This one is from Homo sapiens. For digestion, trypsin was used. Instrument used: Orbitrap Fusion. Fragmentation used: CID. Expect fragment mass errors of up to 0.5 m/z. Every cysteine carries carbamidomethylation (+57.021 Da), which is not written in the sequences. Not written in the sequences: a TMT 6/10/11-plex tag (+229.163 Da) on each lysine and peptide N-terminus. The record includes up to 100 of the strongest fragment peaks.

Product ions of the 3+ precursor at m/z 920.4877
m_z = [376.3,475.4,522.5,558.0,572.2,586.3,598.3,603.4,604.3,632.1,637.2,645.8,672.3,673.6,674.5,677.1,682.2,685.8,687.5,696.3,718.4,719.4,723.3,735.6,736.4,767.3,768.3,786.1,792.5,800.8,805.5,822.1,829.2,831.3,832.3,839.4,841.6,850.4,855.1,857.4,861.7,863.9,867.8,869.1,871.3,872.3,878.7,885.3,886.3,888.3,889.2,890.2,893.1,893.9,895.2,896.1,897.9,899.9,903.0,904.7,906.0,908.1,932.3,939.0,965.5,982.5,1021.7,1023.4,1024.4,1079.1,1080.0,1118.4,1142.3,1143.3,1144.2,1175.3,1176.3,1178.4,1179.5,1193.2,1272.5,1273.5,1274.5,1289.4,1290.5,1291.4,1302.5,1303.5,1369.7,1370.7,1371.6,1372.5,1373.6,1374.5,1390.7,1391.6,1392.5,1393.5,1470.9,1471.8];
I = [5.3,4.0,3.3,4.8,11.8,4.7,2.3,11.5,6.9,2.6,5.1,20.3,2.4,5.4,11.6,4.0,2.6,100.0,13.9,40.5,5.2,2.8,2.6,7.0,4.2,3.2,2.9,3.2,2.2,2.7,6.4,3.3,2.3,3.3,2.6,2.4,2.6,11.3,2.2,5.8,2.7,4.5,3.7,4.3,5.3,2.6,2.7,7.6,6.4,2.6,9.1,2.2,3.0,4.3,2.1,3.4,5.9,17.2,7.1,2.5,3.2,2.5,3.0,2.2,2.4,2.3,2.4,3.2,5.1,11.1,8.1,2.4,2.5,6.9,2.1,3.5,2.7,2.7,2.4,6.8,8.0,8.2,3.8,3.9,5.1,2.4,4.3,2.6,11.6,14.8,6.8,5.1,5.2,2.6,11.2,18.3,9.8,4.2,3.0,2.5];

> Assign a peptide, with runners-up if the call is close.
AAREECPVFTPPGGETLDQVK
Posterior probability: 99%

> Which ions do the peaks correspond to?
376.3 = y1, 475.4 = y2, 572.2 = b8^2+, 603.4 = y3, 685.8 = y11^2+, 696.3 = b10^2+, 718.4 = y4, 719.4 = y4 isotope, 1079.1 = b18^2+, 1369.7 = y11, 1390.7 = b10

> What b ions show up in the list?
b8, b10 and b18.